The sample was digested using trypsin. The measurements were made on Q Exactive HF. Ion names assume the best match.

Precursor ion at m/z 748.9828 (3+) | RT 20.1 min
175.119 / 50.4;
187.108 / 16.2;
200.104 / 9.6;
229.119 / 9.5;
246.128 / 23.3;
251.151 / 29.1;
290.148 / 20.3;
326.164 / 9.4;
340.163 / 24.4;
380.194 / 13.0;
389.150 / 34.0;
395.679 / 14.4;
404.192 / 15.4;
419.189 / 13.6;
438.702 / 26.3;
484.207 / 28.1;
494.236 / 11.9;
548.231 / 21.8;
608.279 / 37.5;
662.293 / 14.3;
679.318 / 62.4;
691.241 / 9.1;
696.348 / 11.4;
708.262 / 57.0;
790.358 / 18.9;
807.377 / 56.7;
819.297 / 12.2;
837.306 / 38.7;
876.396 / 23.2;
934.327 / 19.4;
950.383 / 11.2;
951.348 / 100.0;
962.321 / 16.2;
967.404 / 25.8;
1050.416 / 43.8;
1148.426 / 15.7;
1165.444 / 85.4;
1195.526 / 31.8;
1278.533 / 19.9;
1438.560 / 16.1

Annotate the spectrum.
175.119  y1 +R
290.148  y2 +D
419.189  y3 +E
548.231  y4 +E
708.262  y5 +C[+57.0215]
837.306  y6 +E
951.348  y7 +N
1050.416  y8 +V
1165.444  y9 +D
1278.533  y10 +I
1438.560  y11 +C[+57.0215]
251.151  b2 +LH
380.194  b3 +E
494.236  b4 +N
608.279  b5 +N
679.318  b6 +A
340.163  b6^2
807.377  b7 +Q
404.192  b7^2
967.404  b8 +C[+57.0215]
484.207  b8^2
1195.526  b10 +ID
691.241  y5-NH3
819.297  y6-H2O
934.327  y7-NH3
1148.426  y9-NH3
662.293  b6-NH3
395.679  b7-NH3^2
950.383  b8-NH3
200.104  internal AQ
229.119  internal ID
389.150  internal C[+57.0215]ID

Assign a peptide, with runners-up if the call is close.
{"LHENNAQC[+57.0215]IDVNEC[+57.0215]EEDR": 0.99}